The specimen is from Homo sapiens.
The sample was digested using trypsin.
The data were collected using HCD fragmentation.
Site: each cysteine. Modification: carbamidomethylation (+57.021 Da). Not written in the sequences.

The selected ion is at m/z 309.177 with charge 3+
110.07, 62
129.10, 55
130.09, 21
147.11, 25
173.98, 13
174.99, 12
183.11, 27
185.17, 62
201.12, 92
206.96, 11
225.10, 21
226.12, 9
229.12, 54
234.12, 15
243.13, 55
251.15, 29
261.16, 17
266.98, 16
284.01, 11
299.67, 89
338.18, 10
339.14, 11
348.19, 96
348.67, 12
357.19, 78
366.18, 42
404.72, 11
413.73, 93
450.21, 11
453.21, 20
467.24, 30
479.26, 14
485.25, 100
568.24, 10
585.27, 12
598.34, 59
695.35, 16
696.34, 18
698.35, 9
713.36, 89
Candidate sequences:
1) VLDLHSNK, secure
Mods: none; Formula: C40H68N12O13; Matched intensity: 90%; Bond coverage: 7 of 7; Observed mass: 924.509 Da; Order not shown by the fragments: none
Ion assignments: Imm-H 110.07, y_1-H2O 129.10, y_1-NH3 130.09, y_1 147.11, a_2 185.17, internal LD-CO 201.12, internal HS 225.10, internal LD 229.12, y_4-H2O^2 234.12, y_4^2 243.13, internal LH 251.15, y_2 261.16, y_5^2 299.67, internal LHS 338.18, internal HSN 339.14, y_3 348.19, y_6-NH3^2 348.67, y_6^2 357.19, internal DLH 366.18, y_7-H2O^2 404.72, y_7^2 413.73, internal DLHS 453.21, y_4-H2O 467.24, internal LDLH 479.26, y_4 485.25, y_5 598.34, y_6-H2O 695.35, y_6-NH3 696.34, y_6 713.36